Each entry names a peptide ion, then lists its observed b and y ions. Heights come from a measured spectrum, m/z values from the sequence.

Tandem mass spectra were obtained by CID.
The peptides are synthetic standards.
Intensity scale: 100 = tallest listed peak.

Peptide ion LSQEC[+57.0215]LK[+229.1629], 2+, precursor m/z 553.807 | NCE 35
201.123 2 b2
329.182 2 b3
376.276 100 y1
389.720 2 y4^2
453.749 48 y5^2
458.225 19 b4
489.360 41 y2
497.265 20 y6^2
618.255 15 b5
649.390 46 y3
731.339 25 b6
778.433 31 y4
906.492 3 y5
993.524 1 y6

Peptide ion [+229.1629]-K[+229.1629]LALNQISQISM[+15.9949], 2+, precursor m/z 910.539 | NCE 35
366.169 2 y3
494.228 1 y4
563.871 16 b6^2
581.260 3 y5
587.428 7 b1
620.413 23 b7^2
663.929 20 b8^2
694.344 1 y6
700.512 5 b2
727.958 55 b9^2
771.549 10 b3
784.500 100 b10^2
822.403 2 y7
828.016 40 b11^2
884.633 10 b4
998.676 7 b5
1126.735 10 b6
1239.819 20 b7
1326.851 8 b8
1454.910 5 b9
1567.994 3 b10

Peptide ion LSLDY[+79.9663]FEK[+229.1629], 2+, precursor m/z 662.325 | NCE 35
201.123 3 b2
376.276 55 y1
429.234 12 b4
505.318 48 y2
562.267 100 y6^2
605.783 23 y7^2
652.387 40 y3
672.264 6 b5
819.332 8 b6
895.416 32 y4
948.375 12 b7
1010.443 32 y5
1123.527 3 y6

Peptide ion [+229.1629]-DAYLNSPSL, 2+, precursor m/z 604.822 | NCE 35
219.134 3 y2
316.187 56 y3
403.219 22 y4
416.234 2 b2
517.262 12 y5
579.298 15 b3
630.346 11 y6
692.382 16 b4
793.409 2 y7
806.425 28 b5
893.457 100 b6
1077.541 1 b8

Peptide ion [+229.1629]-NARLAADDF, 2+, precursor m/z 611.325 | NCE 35
281.113 1 y2
344.213 1 b1
378.240 2 b5^2
413.758 3 b6^2
415.250 1 b2
471.272 72 b7^2
528.785 100 b8^2
538.214 50 y5
571.351 3 b3
878.437 2 y8

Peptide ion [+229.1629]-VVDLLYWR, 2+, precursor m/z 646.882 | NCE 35
329.239 13 b1
361.198 3 y2
428.307 8 b2
524.262 4 y3
543.334 98 b3
637.346 9 y4
656.418 13 b4
750.430 100 y5
769.502 33 b5
865.457 9 y6
932.565 28 b6
964.525 22 y7
1118.645 5 b7

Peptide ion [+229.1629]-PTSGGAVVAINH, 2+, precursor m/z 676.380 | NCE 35
270.120 31 y2
383.204 12 y3
428.271 4 b2
454.241 20 y4
515.303 4 b3
553.309 12 y5
572.324 8 b4
629.346 6 b5
652.378 4 y6
700.383 29 b6
799.451 75 b7
837.458 4 y9
898.520 69 b8
924.490 2 y10
969.557 82 b9
1082.641 100 b10
1196.684 82 b11